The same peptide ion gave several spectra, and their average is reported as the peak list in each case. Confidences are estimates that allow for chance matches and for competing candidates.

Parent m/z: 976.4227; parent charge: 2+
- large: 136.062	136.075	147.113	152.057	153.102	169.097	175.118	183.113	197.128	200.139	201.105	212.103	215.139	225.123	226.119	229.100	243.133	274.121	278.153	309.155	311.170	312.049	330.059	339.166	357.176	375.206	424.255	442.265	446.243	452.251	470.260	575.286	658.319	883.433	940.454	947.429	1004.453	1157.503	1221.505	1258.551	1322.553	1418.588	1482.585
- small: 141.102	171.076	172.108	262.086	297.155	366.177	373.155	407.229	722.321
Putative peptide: ELNIC(cam)TGC(cam)GPGAM(ox)EAPMK
How sure: 0.99
Alternatives: nothing close
Modified residues: carbamidomethylation on C5, carbamidomethylation on C8 and oxidation on M13
Protein's organism: Escherichia coli
Stretches of unproven order: E1-L2, G7-C8, P10-A12
Peaks accounted for: {"141.102": "internal AP-CO", "147.113": "y1", "169.097": "internal AP", "201.105": "internal PM-CO", "212.103": "internal GPG", "215.139": "a2", "225.123": "b2-H2O", "226.119": "internal PGA", "229.100": "internal PM", "243.133": "b2", "262.086": "internal C(cam)T", "274.121": "internal IC(cam)", "278.153": "y2", "339.166": "b3-H2O", "357.176": "b3", "373.155": "internal PGAM(ox)", "375.206": "y3", "442.265": "a4", "446.243": "y4", "452.251": "b4-H2O", "470.260": "b4", "575.286": "y5", "658.319": "y6-CH4SO", "722.321": "y6", "883.433": "y9-CH4SO", "940.454": "y10-CH4SO", "947.429": "y9", "1004.453": "y10", "1157.503": "y12-CH4SO", "1221.505": "y12", "1258.551": "y13-CH4SO", "1322.553": "y13", "1418.588": "y14-CH4SO", "1482.585": "y14"}

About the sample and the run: Sample: Escherichia coli. The spectra were recorded with HCD fragmentation.